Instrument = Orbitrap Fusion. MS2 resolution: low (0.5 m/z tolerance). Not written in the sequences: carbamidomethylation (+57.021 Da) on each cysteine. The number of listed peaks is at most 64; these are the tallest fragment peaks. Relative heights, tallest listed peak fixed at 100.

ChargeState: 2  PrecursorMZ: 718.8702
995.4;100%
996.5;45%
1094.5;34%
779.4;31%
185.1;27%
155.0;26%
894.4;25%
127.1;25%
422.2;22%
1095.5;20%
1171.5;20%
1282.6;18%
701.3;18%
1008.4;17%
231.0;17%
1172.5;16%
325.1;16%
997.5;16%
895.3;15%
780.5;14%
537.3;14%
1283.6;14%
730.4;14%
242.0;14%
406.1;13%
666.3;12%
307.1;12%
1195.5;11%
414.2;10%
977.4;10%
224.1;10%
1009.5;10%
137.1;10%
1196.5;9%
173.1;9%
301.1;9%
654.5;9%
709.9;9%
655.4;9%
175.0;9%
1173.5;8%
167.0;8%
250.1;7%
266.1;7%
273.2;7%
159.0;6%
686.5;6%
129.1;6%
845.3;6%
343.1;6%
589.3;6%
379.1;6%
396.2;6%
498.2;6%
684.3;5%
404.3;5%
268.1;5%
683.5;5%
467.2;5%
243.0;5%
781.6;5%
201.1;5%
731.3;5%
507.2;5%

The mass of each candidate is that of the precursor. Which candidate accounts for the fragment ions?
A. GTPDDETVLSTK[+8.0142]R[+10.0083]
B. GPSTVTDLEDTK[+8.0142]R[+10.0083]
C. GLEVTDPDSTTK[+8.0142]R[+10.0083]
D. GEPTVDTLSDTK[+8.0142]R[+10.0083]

B, peptide GPSTVTDLEDTK[+8.0142]R[+10.0083].

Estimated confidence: 0.99
Identified fragments:
y(1) +R[+10.0083]	185.1
y(3) +TK[+8.0142]	422.2
y(4) +D	537.3
y(5) +E	666.3
y(6) +L	779.4
y(7) +D	894.4
y(8) +T	995.4
y(8)^2	498.2
y(9) +V	1094.5
y(10) +T	1195.5
y(11) +S	1282.6
b(2) +GP	155.0
b(3) +S	242.0
b(4) +T	343.1
y(1)-H2O	167.0
y(3)-H2O	404.3
y(8)-H2O	977.4
y(10)-H2O^2	589.3
b(2)-H2O	137.1
b(3)-H2O	224.1
b(4)-H2O	325.1
a(2)	127.1
a(5)	414.2
parent-H2O^2	709.9
y(6) isotope	780.5
y(7) isotope	895.3
y(8) isotope	996.5
y(9) isotope	1095.5
y(10) isotope	1196.5
y(11) isotope	1283.6